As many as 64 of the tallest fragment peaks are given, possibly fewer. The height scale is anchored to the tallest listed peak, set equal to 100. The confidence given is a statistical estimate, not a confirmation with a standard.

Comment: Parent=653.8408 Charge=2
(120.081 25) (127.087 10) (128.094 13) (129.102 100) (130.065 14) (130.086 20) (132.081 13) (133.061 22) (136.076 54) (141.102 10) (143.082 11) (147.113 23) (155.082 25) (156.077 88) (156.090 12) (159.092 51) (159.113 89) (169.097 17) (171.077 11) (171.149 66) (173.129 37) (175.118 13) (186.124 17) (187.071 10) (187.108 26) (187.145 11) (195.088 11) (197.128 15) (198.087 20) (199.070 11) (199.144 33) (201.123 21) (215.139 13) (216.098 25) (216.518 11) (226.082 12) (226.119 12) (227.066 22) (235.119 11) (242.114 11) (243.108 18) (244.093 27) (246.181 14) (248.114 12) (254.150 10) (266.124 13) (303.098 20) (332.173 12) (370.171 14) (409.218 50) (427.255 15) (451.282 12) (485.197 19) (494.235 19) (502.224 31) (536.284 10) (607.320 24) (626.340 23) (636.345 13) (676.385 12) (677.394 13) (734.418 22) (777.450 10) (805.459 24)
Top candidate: VVIDLHGAPGSQN (very high)
Modified residues: none
Chemical formula: C56H91N17O19
Calculated monoisotopic mass: 1305.6677 Da
Bonds covered: 6 of 12
Annotation: {"133.06": "y1+", "171.15": "a2+", "199.14": "b2+", "243.11": "y2-H2O+", "244.09": "y2-NH3+", "427.26": "b4+", "485.20": "y5-NH3+", "502.22": "y5+", "677.39": "b6+", "734.42": "b7+", "805.46": "b8+"}

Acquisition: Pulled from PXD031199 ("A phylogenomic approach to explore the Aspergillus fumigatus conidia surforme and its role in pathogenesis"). Sample conditions: material: conidial surface peptides (trypsin shaving); medium: potato dextrose agar. The protease used was trypsin. The instrument in this experiment was Q Exactive HF.